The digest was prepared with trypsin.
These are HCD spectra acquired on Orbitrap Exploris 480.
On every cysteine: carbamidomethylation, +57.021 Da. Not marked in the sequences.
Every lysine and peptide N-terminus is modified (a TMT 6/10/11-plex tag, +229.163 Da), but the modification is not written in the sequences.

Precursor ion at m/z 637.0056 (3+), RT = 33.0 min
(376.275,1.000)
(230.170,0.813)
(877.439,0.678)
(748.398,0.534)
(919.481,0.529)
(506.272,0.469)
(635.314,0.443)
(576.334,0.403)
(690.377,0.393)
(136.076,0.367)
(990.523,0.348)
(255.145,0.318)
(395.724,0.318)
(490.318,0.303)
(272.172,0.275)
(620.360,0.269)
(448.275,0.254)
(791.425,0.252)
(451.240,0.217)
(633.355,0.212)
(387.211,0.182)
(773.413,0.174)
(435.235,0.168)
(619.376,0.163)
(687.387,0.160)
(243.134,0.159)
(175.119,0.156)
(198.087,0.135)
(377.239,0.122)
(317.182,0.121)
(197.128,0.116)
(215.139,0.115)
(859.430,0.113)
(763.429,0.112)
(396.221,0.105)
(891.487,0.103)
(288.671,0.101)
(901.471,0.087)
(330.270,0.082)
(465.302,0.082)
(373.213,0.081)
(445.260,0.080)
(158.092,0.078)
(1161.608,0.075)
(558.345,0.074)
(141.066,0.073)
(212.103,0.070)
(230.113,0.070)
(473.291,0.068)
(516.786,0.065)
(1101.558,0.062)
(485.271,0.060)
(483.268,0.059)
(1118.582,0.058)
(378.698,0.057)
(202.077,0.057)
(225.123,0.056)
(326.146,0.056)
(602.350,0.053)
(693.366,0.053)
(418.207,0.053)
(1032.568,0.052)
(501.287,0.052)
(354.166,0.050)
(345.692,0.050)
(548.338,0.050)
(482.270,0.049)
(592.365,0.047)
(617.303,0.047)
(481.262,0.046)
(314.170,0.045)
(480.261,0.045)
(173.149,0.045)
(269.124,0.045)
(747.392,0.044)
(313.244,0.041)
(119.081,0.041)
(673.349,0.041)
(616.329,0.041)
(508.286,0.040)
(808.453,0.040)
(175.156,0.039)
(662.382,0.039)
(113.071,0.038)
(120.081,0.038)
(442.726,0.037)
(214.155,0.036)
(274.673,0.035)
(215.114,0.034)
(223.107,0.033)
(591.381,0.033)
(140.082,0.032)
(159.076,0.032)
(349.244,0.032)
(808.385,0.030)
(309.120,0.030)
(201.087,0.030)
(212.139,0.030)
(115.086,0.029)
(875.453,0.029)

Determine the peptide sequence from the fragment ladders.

A neutral mass of 1907.995 Da follows from the precursor at m/z 637.0056 with charge 3+.

y fragments, read from the C-terminus, starting with one water and one proton (19.018):
y1 175.119: +156.101 = R
y2 272.172: +97.053 = P
y3 435.235: +163.063 = Y
y4 506.272: +71.037 = A
y5 635.314: +129.042 = E
y6 748.398: +113.084 = L/I
y7 877.439: +129.041 = E
y8 990.523: +113.084 = L/I
y9 1118.582: +128.059 = Q
Step from the final y ion to the whole peptide (MH+): 790.42 = a stretch that the mass alone does not identify

For the b series, read from the N-terminus and start from a proton (1.007):
b1 377.239: +376.232 = F with the terminal +229.16
b2 448.275: +71.036 = A
b3 576.334: +128.059 = Q
b4 633.355: +57.021 = G
b5 690.377: +57.022 = G
b6 791.425: +101.048 = T
b7 919.481: +128.056 = Q
b8 1032.568: +113.087 = L/I
b9 1161.608: +129.040 = E

It matches FAQGGTQIELEAYPR, which is 1907.994 Da by calculation. The masses do not tell L from I, so that choice is not read from the ladders.

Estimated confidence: 99%
Labelled peaks: 120.08 = imm(F); 136.08 = imm(Y); 141.07 = int(GT-H2O); 158.09 = y1-NH3; 159.08 = int(GT); 175.12 = y1; 201.09 = int(EA); 212.10 = int(TQ-H2O); 215.14 = int(IE-CO); 225.12 = int(IE-H2O); 230.11 = int(TQ); 230.17 = tag ion; 243.13 = int(IE); 255.15 = y2-NH3; 272.17 = y2; 314.17 = int(LEA); 349.24 = a1; 377.24 = b1; 418.21 = y3-NH3; 435.24 = y3; 448.28 = b2; 506.27 = y4; 548.34 = a3; 576.33 = b3; 616.33 = b4-NH3; 617.30 = y5-H2O; 633.36 = b4; 635.31 = y5; 662.38 = a5; 673.35 = b5-NH3; 690.38 = b5; 748.40 = y6; 763.43 = a6; 773.41 = b6-H2O; 791.43 = b6; 859.43 = y7-H2O; 877.44 = y7; 891.49 = a7; 901.47 = b7-H2O; 919.48 = b7; 990.52 = y8; 1032.57 = b8; 1101.56 = y9-NH3; 1118.58 = y9; 1161.61 = b9